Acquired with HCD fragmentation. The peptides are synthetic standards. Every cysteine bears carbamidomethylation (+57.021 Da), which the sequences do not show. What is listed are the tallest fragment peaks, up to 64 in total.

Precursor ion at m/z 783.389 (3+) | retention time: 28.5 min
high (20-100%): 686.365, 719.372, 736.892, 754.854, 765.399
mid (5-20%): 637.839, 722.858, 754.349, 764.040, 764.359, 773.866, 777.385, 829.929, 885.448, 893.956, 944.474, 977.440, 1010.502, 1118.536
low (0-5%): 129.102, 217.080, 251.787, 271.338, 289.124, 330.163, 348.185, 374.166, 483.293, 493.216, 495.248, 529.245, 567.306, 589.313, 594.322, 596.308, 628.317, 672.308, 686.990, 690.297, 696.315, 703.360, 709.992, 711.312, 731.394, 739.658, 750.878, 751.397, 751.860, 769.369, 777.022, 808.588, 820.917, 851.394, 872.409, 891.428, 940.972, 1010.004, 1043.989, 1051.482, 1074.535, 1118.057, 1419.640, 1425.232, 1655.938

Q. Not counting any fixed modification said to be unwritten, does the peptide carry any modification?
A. No reportable modification.

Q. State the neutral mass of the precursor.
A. M = (m/z − 1.00728) × 3 = 2347.145 Da.

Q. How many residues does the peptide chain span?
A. 20 amino acid residues.

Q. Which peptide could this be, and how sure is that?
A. ISEMTQWTPPPQNHLGNKNR
Match confidence: firm
Could also be: none close

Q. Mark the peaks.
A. 686.37 = y12++, 736.89 = y13++, 829.93 = y14++, 777.39 = parent-H2O+++, 885.45 = y15-NH3++, 944.47 = y16++, 1010.50 = y17++ 13C, 893.96 = y15++, 637.84 = y11++, 977.44 = b8+, 1010.00 = y17++, 820.92 = y14-H2O++, 1074.54 = y18++, 589.31 = y10++, 672.31 = b6-H2O+, 330.16 = b3+, 872.41 = b15-NH3++

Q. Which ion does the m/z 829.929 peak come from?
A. m/z: 829.929 | Ion: y14++ | Description: the last 14 residues (WTPPPQNHLGNKNR), charge 2+

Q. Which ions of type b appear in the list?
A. b3 and b8.

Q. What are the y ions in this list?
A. y10, y11, y12, y13, y14, y15, y16, y17 and y18.